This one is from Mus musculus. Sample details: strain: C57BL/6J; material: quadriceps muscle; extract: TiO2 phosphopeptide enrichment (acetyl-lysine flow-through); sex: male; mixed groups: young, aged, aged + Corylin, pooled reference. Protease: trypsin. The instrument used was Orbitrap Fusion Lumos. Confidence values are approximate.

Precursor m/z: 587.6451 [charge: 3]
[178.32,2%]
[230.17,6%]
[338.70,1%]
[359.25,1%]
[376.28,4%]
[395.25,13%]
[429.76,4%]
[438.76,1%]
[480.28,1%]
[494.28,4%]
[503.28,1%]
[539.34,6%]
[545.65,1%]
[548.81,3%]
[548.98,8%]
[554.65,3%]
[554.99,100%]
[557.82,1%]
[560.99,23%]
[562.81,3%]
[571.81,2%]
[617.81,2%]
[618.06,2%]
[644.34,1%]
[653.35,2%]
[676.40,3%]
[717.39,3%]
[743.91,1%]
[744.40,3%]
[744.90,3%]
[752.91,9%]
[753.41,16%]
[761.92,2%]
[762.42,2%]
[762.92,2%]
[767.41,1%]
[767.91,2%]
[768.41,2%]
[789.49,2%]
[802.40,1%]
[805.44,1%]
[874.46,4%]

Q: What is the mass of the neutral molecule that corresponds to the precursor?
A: Applying (m/z − 1.00728) × 3 yields 1759.913 Da.

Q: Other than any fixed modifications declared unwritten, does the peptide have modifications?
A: Yes. On the peptide: a TMT 6/10/11-plex tag on the N-terminus, a TMT 6/10/11-plex tag on K2, phosphorylation on S4 and a TMT 6/10/11-plex tag on K8.

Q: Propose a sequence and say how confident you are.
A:
1) (tmt)-SK(tmt)DS(ph)EHYK(tmt) 0.99

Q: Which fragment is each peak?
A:
230.17: intact tag
338.70: y3++
376.28: y1+
395.25: b3++
429.76: b4-H3PO4++
494.28: b5-H3PO4++
539.34: y2+
554.99: precursor-H3PO4+++
562.81: b6-H3PO4++
644.34: b7-H3PO4++
676.40: y3+
789.49: b3+
805.44: y4+
874.46: y5-H3PO4+